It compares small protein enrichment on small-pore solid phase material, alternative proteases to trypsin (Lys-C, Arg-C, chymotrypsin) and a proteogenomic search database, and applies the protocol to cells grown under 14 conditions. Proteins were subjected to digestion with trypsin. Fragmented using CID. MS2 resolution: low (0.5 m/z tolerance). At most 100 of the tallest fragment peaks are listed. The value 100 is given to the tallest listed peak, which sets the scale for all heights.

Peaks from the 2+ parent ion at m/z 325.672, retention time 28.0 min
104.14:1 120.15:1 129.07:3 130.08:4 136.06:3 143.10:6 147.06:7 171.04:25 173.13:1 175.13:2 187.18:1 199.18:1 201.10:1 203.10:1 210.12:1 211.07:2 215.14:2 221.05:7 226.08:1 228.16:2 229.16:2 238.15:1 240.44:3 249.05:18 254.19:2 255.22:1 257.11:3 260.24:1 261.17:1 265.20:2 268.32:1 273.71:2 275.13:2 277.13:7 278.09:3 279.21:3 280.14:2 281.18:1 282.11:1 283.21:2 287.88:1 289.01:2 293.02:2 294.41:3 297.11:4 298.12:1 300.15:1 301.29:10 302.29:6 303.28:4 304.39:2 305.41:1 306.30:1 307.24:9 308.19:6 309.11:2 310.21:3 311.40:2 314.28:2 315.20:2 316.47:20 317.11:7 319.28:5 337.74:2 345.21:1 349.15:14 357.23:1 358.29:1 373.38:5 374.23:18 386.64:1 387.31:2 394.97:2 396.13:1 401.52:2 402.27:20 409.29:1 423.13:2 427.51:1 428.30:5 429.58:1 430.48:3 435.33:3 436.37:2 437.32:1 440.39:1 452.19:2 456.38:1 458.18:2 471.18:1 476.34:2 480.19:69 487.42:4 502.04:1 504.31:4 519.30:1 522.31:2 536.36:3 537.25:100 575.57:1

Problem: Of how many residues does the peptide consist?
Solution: The peptide is 7 residues long.

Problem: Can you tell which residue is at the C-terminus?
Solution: Threonine, written T.

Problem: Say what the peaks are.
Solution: 221.05 (y2), 349.15 (y4), 537.25 (y6), 402.27 (a5), 316.47 (precursor-H2O++)

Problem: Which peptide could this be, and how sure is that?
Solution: ISTAGTT
Match confidence: 0.98
Competing matches: none close

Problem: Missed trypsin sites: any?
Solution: No site was missed.

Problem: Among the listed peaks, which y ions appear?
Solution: y2, y4 and y6.

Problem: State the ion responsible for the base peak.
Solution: That's y6 at m/z 537.25, in other words the last 6 residues (STAGTT), charge 1+.